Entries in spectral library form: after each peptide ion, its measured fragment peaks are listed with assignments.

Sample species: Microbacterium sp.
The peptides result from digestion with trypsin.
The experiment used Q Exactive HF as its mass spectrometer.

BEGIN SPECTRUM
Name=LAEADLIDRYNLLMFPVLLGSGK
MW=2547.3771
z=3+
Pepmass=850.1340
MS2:
	175.119 <6.9>
	185.129 <81.3> <b(2)>
	197.129 <22.0> <int(PV)>
	199.180 <4.5> <int(LI-CO)>
	201.087 <25.4> <int(AE)>
	204.135 <15.9> <y(2)>
	227.175 <8.2> <int(LI)>
	242.149 <4.4>
	245.132 <12.9> <int(LM)>
	251.121 <5.1>
	291.166 <8.3> <y(3)>
	310.212 <9.1> <int(PVL)>
	314.171 <26.5> <b(3)>
	348.188 <47.5> <y(4)>
	385.210 <4.5> <b(4)>
	395.303 <5.5>
	423.293 <5.7> <int(PVLL)>
	461.272 <32.3> <y(5)>
	500.234 <16.9> <b(5)>
	574.355 <39.4> <y(6)>
	588.325 <4.9>
	662.319 <4.6>
	770.476 <100.0> <y(8)>
	775.402 <5.8>
	889.438 <4.8>
	890.444 <6.3>
	917.542 <39.9> <y(9)>
	1048.585 <39.6> <y(10)>
	1090.510 <7.5>
	1091.541 <4.9>
	1161.628 <16.2>
	1162.651 <6.6>
	1274.641 <19.8> <b(11)>
	1316.679 <5.5>
	1359.750 <5.5>
	1387.710 <18.8> <b(12)>
	1388.737 <28.8>
	1501.809 <8.4>
	1631.855 <5.1> <b(14)>
	1632.857 <6.1> <b(14) M+1>
END SPECTRUM
Confidence: 0.99

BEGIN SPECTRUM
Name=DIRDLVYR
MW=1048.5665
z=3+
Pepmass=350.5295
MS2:
	86.097 <77.4> <imm L/I>
	136.076 <21.1> <imm Y>
	175.119 <68.8> <y(1)>
	201.124 <55.8> <a(2)>
	276.463 <14.5>
	338.184 <100.0> <y(2)>
	437.252 <14.4> <y(3)>
	500.248 <49.4> <b(4)>
	601.405 <20.6>
	614.345 <15.0>
END SPECTRUM
Confidence: 0.99

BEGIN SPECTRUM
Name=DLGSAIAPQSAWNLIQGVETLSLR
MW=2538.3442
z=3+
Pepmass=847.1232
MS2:
	175.119 <25.0> <y(1)>
	201.124 <40.8> <a(2)>
	226.119 <25.8> <int(PQ)>
	229.118 <31.6> <b(2)>
	286.141 <11.2> <b(3)>
	301.129 <9.8> <int(WN)>
	311.169 <9.0>
	313.151 <11.8> <int(PQS)>
	355.163 <12.5> <b(4)-H2O>
	375.235 <31.4> <y(3)>
	384.189 <8.0> <int(APQS)>
	426.200 <32.4> <b(5)-H2O>
	444.209 <24.7> <b(5)>
	488.320 <9.3> <y(4)>
	497.232 <8.9>
	557.293 <25.7> <b(6)>
	589.366 <12.8> <y(5)>
	592.344 <8.2>
	628.333 <13.1> <b(7)>
	684.312 <11.9> <int(PQSAWN)>
	718.412 <36.4> <y(6)>
	797.393 <14.8>
	868.426 <8.1>
	869.439 <10.1>
	874.499 <100.0> <y(8)>
	985.535 <29.4> <y(9)-NH3>
	1002.561 <81.8> <y(9)>
	1003.551 <48.0>
	1115.650 <40.3> <y(10)>
	1228.712 <8.9> <y(11)>
	1342.774 <10.0> <y(12)>
	1687.920 <9.5>
END SPECTRUM
Confidence: 0.99

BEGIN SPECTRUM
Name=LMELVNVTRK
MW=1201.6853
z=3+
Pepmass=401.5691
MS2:
	84.045 <8.8> <imm E-H2O>
	84.081 <11.5> <imm K-NH3>
	86.097 <100.0> <imm L/I>
	87.056 <2.3> <imm N>
	101.072 <1.7>
	102.056 <5.0> <imm E>
	104.053 <22.6> <imm M>
	115.087 <2.2>
	120.081 <6.8>
	124.112 <10.2>
	129.103 <11.4> <y(1)-H2O>
	130.087 <5.7> <y(1)-NH3>
	147.113 <6.0> <y(1)>
	169.134 <90.4>
	172.115 <1.4>
	175.120 <2.3>
	185.165 <9.9> <int(LV-CO)>
	186.124 <1.8> <int(VN-CO)>
	188.075 <7.2>
	197.129 <11.8>
	212.102 <1.6>
	213.119 <1.6>
	213.160 <1.6> <int(LV)>
	214.120 <6.6> <int(VN)>
	215.139 <33.7> <int(EL-CO)>
	216.137 <1.6>
	217.137 <44.9> <a(2)>
	225.124 <2.5> <int(EL-H2O)>
	228.104 <1.4>
	233.096 <16.8> <int(ME-CO)>
	234.146 <6.9>
	243.134 <15.1> <int(EL)>
	245.131 <10.1> <b(2)>
	261.091 <32.4> <int(ME)>
	276.169 <3.7>
	303.214 <1.5> <y(2)>
	345.177 <2.3>
	374.174 <14.8> <b(3)>
	375.182 <1.7>
	404.261 <16.7> <y(3)>
	489.279 <9.6>
	503.332 <12.2> <y(4)>
	588.348 <4.9>
	600.343 <8.8> <y(5)-NH3>
	616.186 <1.4>
	617.373 <44.7> <y(5)>
	628.341 <1.6>
	699.423 <4.6> <y(6)-NH3>
	716.443 <26.6> <y(6)>
	829.527 <9.5> <y(7)>
	958.578 <2.3> <y(8)>
END SPECTRUM
Confidence: 0.99

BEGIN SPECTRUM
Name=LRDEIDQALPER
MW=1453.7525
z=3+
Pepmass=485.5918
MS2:
	101.071 <14.5> <imm Q>
	102.055 <1.5> <imm E>
	110.072 <7.5>
	112.087 <4.8> <imm R-NH3>
	113.071 <1.3>
	116.071 <2.0>
	120.081 <2.0>
	129.066 <4.7>
	129.102 <7.0>
	130.097 <1.4>
	133.061 <8.3>
	136.076 <5.8>
	141.102 <1.3>
	143.118 <9.5>
	147.113 <2.2>
	155.081 <1.6>
	157.134 <2.2>
	158.092 <2.5> <y(1)-NH3>
	169.133 <10.8>
	171.112 <2.4>
	175.119 <53.8> <y(1)>
	182.045 <1.6>
	183.149 <1.9>
	186.124 <2.0>
	193.097 <1.4>
	197.128 <5.9>
	213.216 <1.6>
	215.139 <6.2> <int(EI-CO)>
	217.083 <1.5> <int(DE-CO)>
	226.083 <1.5>
	226.153 <1.6>
	227.103 <6.4> <int(PE)>
	229.118 <1.4> <int(ID)>
	232.141 <2.0>
	237.124 <14.3>
	243.133 <9.2> <int(EI)>
	244.093 <6.6> <int(DQ)>
	244.166 <6.5>
	245.077 <2.7> <int(DE)>
	253.165 <6.0> <b(2)-NH3>
	263.069 <1.9>
	265.118 <2.4>
	270.105 <1.6>
	284.167 <1.5> <y(5)-H2O^2+>
	287.138 <1.5> <y(2)-NH3>
	298.105 <1.7>
	302.486 <1.8>
	304.159 <4.0> <y(2)>
	314.144 <1.5>
	315.128 <1.6> <int(DQA)>
	331.205 <1.5>
	383.203 <1.5> <y(3)-H2O>
	384.188 <12.2> <y(3)-NH3>
	385.221 <2.1> <b(3)>
	401.214 <100.0> <y(3)>
	468.268 <4.3>
	489.244 <1.6>
	499.271 <1.4>
	514.291 <27.7> <y(4)>
	533.272 <1.5>
	585.335 <34.2> <y(5)>
	599.349 <1.9> <a(5)>
	604.286 <7.8>
	615.338 <5.5>
	627.344 <15.9> <b(5)>
	629.294 <1.5>
	670.387 <1.5>
	696.372 <8.7> <y(6)-NH3>
	697.388 <1.4>
	703.352 <2.5>
	713.390 <5.1> <y(6)>
	728.416 <5.6>
	742.374 <28.5> <b(6)>
	757.346 <1.6>
	759.396 <5.8>
	800.404 <5.1>
	828.408 <4.6> <y(7)>
	870.431 <14.9> <b(7)>
	913.470 <9.7> <a(8)>
	941.470 <24.4> <b(8)>
	942.459 <9.3>
END SPECTRUM
Confidence: 0.99

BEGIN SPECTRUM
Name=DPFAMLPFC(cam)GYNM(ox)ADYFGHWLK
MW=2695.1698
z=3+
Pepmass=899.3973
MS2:
	185.093 <36.8> <a(2)>
	187.143 <5.2>
	196.061 <20.2>
	197.129 <5.9>
	203.085 <7.6> <int(AM)>
	213.087 <42.5> <b(2)>
	215.140 <16.7>
	217.133 <63.6> <int(PF-CO)>
	219.114 <9.7> <int(FA)>
	242.078 <10.3>
	245.130 <49.7> <int(PF)>
	258.107 <5.2>
	260.089 <6.6>
	260.197 <8.7> <y(2)>
	262.152 <9.1>
	302.480 <5.4>
	316.167 <33.1> <int(PFA)>
	331.126 <22.8>
	342.145 <20.9> <b(3)-H2O>
	350.151 <7.4> <int(FAM)>
	353.183 <5.8>
	360.155 <74.0> <b(3)>
	371.198 <7.7>
	403.201 <5.6> <a(4)>
	405.158 <22.3> <int(PFC(cam))>
	431.192 <100.0> <b(4)>
	446.276 <25.0> <y(3)>
	447.211 <7.3>
	482.229 <9.9>
	486.238 <9.1>
	499.257 <5.3>
	562.234 <46.3> <b(5)>
	583.333 <7.3> <y(4)>
	597.246 <7.0>
	640.360 <23.0> <y(5)>
	675.321 <24.5> <b(6)>
	680.377 <5.5>
	787.422 <9.6> <y(6)>
	882.454 <10.1>
	950.499 <9.7> <y(7)>
	1012.494 <20.7>
	1013.527 <6.1>
	1065.519 <21.0> <y(8)>
	1125.577 <7.5>
	1136.542 <18.6> <y(9)>
	1161.604 <16.6>
	1253.620 <6.4>
	1334.647 <5.9>
	1367.636 <8.6>
	1368.664 <22.3>
	1398.633 <7.3>
	1518.781 <7.6>
	1553.695 <7.1>
END SPECTRUM
Confidence: 0.99